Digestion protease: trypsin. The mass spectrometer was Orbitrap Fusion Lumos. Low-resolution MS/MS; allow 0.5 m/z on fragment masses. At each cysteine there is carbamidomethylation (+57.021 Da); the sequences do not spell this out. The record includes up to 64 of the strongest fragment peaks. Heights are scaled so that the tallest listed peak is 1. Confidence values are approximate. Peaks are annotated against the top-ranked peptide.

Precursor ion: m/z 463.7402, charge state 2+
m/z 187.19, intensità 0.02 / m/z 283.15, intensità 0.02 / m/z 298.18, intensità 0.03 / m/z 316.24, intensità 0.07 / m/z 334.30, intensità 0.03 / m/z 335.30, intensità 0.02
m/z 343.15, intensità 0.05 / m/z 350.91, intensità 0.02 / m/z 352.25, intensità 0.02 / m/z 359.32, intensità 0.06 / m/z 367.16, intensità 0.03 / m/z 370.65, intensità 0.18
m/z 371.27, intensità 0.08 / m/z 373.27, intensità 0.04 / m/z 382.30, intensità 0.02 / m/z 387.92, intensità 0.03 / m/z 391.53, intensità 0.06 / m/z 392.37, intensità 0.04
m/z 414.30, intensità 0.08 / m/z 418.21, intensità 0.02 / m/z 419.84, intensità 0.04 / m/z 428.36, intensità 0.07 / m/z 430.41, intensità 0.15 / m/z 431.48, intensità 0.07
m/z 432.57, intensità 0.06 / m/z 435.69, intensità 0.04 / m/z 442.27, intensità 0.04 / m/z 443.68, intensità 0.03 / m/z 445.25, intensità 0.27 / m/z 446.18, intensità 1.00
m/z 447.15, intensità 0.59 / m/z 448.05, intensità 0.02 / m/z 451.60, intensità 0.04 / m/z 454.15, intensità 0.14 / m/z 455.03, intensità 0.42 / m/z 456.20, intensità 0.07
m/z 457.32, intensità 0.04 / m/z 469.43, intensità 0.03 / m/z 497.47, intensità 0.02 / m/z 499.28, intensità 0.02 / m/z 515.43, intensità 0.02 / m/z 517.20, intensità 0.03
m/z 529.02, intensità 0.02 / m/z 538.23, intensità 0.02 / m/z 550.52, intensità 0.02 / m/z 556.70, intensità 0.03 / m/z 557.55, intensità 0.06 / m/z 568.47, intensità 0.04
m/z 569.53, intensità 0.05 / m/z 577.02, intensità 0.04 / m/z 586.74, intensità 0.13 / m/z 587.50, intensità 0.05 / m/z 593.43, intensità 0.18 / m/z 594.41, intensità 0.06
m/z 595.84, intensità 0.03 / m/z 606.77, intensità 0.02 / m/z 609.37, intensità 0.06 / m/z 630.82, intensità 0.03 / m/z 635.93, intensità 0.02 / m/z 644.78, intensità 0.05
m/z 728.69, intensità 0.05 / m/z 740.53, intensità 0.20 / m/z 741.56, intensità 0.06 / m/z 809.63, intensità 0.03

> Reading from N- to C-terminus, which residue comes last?
Residue: arginine (R).

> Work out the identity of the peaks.
187.19 b2+ | 316.24 b3-H2O+ | 334.30 b3+ | 359.32 y3+ | 370.65 y6++ | 430.41 y4+ | 455.03 p-H2O++ | 497.47 b4+ | 568.47 b5+ | 593.43 y5+ | 594.41 y5+ isotope | 740.53 y6+ | 741.56 y6+ isotope

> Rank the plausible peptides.
VSFYAPSR
Estimated probability: 0.95

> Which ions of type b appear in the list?
b2, b3, b4 and b5.

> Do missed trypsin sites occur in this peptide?
No site was missed.

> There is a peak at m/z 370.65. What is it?
For m/z 370.65, the assignment is y6++: the last 6 residues (FYAPSR), charge 2+.